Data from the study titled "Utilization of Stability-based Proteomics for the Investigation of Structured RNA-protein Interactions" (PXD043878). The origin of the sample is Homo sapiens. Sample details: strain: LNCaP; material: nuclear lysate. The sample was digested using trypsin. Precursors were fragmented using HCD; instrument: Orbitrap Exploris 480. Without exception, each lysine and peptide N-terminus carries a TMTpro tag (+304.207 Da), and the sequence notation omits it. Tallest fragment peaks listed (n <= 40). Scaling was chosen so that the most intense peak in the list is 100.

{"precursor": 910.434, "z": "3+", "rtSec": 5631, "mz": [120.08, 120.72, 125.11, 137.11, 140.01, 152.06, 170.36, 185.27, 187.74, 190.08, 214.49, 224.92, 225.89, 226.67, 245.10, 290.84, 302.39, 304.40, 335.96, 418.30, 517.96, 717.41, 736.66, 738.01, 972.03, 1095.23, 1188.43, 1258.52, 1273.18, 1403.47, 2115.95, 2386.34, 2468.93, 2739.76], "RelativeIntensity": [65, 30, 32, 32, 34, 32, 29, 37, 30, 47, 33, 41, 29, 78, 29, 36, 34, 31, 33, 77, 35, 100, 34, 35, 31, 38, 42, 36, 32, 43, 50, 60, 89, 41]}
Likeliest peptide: LSPDFM[+15.9949]IGEEDDDLMDVALIGN
Probability: 0.50
Runners-up: LSPDFMIGEEDDDLM[+15.9949]DVALIGN, 0.10
Localization is not certain.
Neutral mass: 2728.280 Da
Fragment matches for the first candidate: {"Imm-F": 120.08, "y2": 190.08, "b1": 418.30, "b4": 717.41}